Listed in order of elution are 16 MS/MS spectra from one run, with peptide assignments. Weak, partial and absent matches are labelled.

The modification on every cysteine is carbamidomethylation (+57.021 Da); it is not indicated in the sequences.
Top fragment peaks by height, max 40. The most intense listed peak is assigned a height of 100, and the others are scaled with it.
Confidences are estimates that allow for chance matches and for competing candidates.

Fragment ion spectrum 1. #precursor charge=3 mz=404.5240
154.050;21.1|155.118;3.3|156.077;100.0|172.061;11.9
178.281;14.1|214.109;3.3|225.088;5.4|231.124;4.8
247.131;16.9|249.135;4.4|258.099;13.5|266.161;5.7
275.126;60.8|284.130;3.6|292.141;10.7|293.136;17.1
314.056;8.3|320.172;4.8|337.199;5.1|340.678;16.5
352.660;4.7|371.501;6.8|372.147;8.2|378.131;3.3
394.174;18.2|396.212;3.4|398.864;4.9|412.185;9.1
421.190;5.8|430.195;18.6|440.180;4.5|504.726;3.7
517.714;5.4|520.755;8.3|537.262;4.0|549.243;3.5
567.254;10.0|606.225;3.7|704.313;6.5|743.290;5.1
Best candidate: no confident match

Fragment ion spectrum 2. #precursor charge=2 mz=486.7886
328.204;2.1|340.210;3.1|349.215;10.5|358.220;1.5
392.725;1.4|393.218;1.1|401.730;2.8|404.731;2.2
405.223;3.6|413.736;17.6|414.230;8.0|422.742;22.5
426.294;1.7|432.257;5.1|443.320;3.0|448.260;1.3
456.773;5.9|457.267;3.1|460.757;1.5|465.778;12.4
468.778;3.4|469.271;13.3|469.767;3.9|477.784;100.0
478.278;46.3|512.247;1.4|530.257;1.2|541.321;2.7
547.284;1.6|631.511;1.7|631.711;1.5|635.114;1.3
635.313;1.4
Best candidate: not identified

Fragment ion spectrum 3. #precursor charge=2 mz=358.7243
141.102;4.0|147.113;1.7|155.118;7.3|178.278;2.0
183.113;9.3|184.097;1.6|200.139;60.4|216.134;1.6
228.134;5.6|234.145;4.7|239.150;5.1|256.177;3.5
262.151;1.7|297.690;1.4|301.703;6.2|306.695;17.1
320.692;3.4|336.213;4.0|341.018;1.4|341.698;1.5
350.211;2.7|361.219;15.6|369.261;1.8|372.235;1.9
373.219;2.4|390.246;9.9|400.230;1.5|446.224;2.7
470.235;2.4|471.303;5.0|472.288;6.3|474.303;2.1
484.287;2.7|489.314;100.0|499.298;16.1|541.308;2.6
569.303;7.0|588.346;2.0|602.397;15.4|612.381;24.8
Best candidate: no confident match

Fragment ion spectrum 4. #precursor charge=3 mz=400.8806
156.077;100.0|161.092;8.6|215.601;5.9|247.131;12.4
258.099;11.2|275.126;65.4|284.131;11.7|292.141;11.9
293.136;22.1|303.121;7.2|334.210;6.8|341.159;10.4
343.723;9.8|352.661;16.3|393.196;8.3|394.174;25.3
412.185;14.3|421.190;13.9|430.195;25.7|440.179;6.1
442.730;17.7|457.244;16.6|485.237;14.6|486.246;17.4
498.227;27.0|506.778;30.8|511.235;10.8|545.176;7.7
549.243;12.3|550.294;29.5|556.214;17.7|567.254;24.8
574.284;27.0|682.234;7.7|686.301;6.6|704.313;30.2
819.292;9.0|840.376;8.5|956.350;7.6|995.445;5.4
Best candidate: TSVMDRHARK, 0.90
Calculated mass: 1199.6193 Da
Fragment annotation: 161.092 (a2) | 334.210 (y5(2+)) | 457.244 (y7(2+)) | 506.778 (y8(2+)) | 550.294 (y9(2+))

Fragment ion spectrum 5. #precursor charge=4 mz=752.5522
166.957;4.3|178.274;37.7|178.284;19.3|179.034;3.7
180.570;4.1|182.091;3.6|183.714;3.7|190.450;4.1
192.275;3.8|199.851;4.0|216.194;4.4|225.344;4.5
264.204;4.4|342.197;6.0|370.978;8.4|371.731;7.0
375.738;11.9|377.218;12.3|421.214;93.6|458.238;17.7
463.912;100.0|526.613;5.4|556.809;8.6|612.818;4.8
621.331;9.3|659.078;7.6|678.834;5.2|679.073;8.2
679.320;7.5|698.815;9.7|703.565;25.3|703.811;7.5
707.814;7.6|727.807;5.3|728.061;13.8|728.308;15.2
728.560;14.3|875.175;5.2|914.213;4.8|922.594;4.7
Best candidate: unidentified

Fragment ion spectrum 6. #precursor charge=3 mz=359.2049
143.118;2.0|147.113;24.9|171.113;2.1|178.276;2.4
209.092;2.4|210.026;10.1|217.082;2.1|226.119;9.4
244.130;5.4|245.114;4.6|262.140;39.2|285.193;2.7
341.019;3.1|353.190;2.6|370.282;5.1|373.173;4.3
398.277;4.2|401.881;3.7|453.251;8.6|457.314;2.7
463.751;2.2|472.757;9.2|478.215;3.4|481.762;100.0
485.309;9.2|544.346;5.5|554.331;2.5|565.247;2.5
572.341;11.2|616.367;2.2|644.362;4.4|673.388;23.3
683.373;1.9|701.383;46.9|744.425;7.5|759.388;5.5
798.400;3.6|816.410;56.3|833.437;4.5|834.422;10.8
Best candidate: no confident match

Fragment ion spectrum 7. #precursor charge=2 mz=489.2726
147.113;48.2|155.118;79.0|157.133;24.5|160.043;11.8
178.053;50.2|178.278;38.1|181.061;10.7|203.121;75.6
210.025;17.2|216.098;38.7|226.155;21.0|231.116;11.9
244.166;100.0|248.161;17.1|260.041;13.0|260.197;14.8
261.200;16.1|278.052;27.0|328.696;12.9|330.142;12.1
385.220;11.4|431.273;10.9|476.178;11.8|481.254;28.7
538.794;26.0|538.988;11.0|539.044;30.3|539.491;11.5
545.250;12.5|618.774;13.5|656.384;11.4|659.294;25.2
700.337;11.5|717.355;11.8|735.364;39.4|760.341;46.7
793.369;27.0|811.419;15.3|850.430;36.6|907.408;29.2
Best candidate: unassigned

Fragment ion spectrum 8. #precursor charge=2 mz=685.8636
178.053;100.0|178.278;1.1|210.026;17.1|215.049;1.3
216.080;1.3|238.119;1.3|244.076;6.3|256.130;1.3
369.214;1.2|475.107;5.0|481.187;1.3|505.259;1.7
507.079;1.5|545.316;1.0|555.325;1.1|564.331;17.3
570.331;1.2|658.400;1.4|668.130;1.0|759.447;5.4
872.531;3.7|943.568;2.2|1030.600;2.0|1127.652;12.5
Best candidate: no confident match

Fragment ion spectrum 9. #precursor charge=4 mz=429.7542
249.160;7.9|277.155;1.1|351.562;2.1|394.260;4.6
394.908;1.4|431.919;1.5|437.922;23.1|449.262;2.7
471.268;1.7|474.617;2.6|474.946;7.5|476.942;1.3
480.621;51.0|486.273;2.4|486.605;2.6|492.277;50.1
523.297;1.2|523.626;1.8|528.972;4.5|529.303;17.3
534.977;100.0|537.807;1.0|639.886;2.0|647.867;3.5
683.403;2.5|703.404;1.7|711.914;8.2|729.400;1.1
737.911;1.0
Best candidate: no reliable match

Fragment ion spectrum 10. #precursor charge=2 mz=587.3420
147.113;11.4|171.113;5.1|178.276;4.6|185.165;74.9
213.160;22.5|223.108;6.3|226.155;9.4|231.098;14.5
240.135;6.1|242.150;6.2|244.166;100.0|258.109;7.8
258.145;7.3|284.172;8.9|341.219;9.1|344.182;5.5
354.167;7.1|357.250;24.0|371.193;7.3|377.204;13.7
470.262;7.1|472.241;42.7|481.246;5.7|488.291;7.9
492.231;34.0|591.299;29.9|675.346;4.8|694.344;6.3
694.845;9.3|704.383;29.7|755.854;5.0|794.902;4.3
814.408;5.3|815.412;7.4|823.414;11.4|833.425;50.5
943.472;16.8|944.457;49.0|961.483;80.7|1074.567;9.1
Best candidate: unidentified
Part of the spectrum fits: VIQELVDTEK (2+, m/z 587.32): 147.113 (y1) | 213.160 (b2) | 341.219 (b3) | 377.204 (y3) | 470.262 (b4) | 492.231 (y4) | 591.299 (y5) | 704.383 (y6) | 833.425 (y7) | 961.483 (y8) | 1074.567 (y9)

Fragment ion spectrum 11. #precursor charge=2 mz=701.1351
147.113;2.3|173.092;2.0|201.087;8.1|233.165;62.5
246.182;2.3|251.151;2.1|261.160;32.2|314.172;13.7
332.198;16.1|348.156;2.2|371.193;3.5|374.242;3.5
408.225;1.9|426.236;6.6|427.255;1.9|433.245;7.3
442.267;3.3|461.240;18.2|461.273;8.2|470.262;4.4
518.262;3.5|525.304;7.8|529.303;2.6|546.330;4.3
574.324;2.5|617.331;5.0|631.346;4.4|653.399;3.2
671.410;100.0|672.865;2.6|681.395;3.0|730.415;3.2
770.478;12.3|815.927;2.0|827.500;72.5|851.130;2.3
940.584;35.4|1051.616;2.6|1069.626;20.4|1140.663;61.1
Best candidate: no peptide assigned
Part of the spectrum fits: FIAELGVPLSQVK (2+, m/z 700.91): 147.113 (y1) | 246.182 (y2) | 261.160 (b2) | 332.198 (b3) | 374.242 (y3) | 461.240 (b4) | 461.273 (y4) | 574.324 (b5) | 631.346 (b6) | 671.410 (y6) | 730.415 (b7) | 770.478 (y7) | 827.500 (y8) | 940.584 (y9) | 1069.626 (y10) | 1140.663 (y11)

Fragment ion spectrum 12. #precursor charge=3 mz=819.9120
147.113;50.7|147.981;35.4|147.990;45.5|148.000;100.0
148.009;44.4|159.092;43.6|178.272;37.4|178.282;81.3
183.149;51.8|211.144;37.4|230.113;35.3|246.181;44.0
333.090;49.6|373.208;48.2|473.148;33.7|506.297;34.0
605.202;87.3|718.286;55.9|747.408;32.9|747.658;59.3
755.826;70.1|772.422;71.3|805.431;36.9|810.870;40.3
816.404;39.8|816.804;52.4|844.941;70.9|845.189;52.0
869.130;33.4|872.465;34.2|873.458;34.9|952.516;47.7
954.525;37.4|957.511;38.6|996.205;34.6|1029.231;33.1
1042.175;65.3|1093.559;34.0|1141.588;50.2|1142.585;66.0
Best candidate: no reliable match

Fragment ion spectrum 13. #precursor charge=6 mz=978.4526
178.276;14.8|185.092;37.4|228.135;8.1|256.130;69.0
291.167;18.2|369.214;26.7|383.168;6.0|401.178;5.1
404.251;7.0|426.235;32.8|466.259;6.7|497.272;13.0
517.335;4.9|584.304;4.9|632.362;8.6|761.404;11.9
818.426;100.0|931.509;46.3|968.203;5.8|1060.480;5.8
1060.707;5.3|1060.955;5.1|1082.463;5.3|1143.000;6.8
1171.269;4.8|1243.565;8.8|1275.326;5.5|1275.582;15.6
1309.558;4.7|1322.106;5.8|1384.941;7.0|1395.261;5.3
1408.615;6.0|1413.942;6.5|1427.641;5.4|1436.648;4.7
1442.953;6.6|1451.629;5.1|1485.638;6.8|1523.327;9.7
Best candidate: no confident match

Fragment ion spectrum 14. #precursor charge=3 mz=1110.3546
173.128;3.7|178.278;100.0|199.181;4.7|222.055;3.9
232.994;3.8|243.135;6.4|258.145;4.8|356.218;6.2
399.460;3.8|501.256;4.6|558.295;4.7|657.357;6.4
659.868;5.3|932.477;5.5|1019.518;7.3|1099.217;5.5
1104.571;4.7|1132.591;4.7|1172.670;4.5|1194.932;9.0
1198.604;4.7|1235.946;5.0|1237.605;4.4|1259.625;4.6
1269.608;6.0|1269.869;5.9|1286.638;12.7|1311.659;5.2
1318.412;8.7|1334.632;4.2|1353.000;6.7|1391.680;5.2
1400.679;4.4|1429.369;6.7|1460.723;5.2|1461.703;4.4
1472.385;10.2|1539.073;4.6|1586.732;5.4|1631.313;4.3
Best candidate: no confident match

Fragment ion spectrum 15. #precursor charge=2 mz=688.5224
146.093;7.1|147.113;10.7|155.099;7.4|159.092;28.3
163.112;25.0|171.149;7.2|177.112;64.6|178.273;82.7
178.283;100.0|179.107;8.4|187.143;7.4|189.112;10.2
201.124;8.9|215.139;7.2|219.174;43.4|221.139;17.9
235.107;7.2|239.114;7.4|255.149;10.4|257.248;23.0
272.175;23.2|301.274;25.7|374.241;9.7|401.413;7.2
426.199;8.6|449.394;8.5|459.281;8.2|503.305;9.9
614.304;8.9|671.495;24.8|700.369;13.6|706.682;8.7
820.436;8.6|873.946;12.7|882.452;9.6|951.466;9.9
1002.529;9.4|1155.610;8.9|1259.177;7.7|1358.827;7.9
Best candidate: unknown

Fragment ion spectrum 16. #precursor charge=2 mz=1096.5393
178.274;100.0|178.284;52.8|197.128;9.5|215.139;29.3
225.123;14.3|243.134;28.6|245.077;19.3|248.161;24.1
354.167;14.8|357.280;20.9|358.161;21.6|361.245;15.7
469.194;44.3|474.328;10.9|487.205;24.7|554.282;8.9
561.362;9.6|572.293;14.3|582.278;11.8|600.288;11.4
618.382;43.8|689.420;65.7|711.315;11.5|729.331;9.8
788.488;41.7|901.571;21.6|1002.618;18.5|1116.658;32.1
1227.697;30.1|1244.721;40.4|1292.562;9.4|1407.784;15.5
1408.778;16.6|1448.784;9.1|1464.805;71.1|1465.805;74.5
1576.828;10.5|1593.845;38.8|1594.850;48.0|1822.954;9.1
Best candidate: unassigned
Part of the spectrum fits: ELEDLEGYQNTIVAGSLITK (2+, m/z 1097.07): 243.134 (b2) | 248.161 (y2) | 361.245 (y3) | 474.328 (y4) | 487.205 (b4) | 561.362 (y5) | 600.288 (b5) | 618.382 (y6) | 689.420 (y7) | 729.331 (b6) | 788.488 (y8) | 901.571 (y9) | 1002.618 (y10) | 1116.658 (y11) | 1244.721 (y12) | 1292.562 (b11) | 1407.784 (y13) | 1464.805 (y14) | 1593.845 (y15)

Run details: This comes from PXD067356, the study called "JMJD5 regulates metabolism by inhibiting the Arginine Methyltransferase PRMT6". Species listed for the study: Homo sapiens and Mus musculus. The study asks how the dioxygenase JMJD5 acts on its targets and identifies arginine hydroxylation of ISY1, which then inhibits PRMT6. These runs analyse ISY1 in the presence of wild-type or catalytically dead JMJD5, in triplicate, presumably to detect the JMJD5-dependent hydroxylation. Conditions of this sample: genotype: JMJD5 wild type. Peptides were produced with trypsin as the protease. Spectra from Orbitrap Fusion Lumos, fragmentation method HCD.